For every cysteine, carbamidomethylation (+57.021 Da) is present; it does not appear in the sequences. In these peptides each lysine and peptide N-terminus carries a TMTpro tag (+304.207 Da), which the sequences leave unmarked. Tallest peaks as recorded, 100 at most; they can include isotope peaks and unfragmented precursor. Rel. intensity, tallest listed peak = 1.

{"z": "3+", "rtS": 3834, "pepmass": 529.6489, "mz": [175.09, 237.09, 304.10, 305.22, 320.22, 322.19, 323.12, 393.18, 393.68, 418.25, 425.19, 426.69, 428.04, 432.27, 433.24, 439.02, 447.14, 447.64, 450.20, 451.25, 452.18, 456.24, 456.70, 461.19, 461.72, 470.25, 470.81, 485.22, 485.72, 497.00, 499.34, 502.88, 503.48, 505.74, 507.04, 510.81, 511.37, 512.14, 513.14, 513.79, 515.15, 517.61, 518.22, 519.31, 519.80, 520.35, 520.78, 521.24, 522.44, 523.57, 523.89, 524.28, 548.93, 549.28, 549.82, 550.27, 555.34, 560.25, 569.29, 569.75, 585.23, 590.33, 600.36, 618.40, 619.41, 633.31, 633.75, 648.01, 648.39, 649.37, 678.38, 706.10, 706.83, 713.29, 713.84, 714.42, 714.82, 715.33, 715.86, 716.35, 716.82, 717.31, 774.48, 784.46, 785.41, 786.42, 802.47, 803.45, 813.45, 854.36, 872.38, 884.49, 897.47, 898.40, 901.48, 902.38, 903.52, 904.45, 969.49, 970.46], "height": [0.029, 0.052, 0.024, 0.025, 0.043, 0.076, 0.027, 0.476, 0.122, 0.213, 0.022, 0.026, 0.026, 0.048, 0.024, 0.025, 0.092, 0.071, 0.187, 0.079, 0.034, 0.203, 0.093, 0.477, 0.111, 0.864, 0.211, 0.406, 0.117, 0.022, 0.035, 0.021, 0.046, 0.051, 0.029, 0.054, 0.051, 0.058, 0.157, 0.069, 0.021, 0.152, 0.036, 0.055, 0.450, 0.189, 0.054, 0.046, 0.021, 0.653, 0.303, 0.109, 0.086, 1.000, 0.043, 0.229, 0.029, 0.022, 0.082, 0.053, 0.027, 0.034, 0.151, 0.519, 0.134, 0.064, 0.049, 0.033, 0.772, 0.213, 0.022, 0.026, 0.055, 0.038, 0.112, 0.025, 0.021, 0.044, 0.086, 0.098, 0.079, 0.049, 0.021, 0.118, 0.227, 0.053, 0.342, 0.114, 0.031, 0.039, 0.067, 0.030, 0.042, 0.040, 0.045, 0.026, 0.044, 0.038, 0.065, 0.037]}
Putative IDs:
1. LLSPSHVVQFR: 0.99
Monoisotopic mass: 1585.9265 Da | Mass error: -1.0 ppm | Explained intensity: 59% | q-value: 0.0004 | Protein match: Polynucleotide 5'-hydroxyl-kinase NOL9 (NOL9, Q5SY16) | Taxon: Homo sapiens | Precursor neutral mass: 1585.925 Da | Order not shown by the fragments: L2-S3
Fragment annotation:
- y1, 175.09
- y2-18, 304.10
- y2, 322.19
- y6^2, 393.18
- b1, 418.25
- y3, 450.20
- b6^2, 470.25
- y8^2, 485.22
- b7^2, 519.80
- p-18^3, 523.57
- y4, 549.28
- b8^2, 569.29
- b3-18, 600.36
- b3, 618.40
- b3 13C, 619.41
- b9^2, 633.31
- y5, 648.39
- y5 13C, 649.37
- b5-18, 784.46
- y6, 785.41
- y6 13C, 786.42
- b5, 802.47
- b5 13C, 803.45
- y7, 872.38
- y8, 969.49
- y8 13C, 970.46

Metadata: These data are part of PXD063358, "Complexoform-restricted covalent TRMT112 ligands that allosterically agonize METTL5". The sample was prepared from Homo sapiens. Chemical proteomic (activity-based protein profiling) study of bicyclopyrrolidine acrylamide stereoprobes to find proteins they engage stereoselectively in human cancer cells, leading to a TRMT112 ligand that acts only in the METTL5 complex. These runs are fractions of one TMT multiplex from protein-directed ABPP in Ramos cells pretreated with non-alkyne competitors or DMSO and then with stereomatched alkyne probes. The sample: strain: Ramos; material: cells; extract: streptavidin enrichment of probe-labelled proteins (protein-directed ABPP); method: TMT multiplex, MS3, Orbitrap; multiplexed conditions: DMSO or competitors FWG-1A, FWG-1B, FWG-2A, FWG-2B (50 µM, 3 h) followed by alkyne probes FWG-3A, FWG-3B, FWG-4A, FWG-4B (10 µM, 1 h); fraction: 01. The digestion used trypsin. These are CID spectra. Expect fragment mass errors of up to 0.5 m/z.